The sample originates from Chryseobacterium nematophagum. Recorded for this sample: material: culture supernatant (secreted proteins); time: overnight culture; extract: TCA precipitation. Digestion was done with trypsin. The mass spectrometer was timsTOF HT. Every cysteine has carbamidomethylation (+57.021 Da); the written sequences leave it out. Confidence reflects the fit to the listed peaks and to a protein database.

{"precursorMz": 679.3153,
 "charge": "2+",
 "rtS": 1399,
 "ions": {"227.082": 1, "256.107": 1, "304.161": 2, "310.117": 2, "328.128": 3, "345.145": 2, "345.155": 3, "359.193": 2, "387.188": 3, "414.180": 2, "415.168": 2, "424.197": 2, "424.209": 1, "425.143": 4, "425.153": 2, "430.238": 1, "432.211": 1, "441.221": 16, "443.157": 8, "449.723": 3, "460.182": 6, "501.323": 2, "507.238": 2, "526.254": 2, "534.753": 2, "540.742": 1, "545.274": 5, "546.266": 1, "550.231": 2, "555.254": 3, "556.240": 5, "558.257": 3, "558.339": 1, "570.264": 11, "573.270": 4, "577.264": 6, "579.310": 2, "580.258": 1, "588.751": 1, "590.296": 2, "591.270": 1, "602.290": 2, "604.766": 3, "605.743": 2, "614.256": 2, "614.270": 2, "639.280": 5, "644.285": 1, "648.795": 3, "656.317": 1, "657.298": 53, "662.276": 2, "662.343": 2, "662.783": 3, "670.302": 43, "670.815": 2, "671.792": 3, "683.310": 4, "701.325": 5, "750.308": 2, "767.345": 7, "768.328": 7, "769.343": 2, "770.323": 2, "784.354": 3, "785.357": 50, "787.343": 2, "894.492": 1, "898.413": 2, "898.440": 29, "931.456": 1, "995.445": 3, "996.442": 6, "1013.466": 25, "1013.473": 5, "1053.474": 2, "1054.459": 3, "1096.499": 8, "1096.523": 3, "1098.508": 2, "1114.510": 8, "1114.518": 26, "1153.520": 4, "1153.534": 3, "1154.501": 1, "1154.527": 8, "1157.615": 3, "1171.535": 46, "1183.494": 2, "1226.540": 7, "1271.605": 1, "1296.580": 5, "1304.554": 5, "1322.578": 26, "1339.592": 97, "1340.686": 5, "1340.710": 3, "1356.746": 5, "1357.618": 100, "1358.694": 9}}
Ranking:
1. WGTDLQSEHER, 99%
Calculated mass: 1356.6058 Da; Order not shown by the fragments: none
Marked peaks:
304.161 y2
441.221 y3
570.264 y4
657.298 y5
785.357 y6
898.440 y7
449.723 y7²⁺
1013.466 y8
507.238 y8²⁺
1114.510 y9
1171.535 y10
345.155 b3
460.182 b4
573.270 b5
701.325 b6
1054.459 b9
1183.494 b10
424.197 y3-NH3
639.280 y5-H2O
767.345 y6-H2O
768.328 y6-NH3
995.445 y8-H2O
996.442 y8-NH3
1096.499 y9-H2O
1153.520 y10-H2O
1154.501 y10-NH3
577.264 y10-H2O²⁺
555.254 b5-H2O
683.310 b6-H2O
545.274 a5
670.302 p-H2O²⁺
1357.618 p
387.188 int GTDL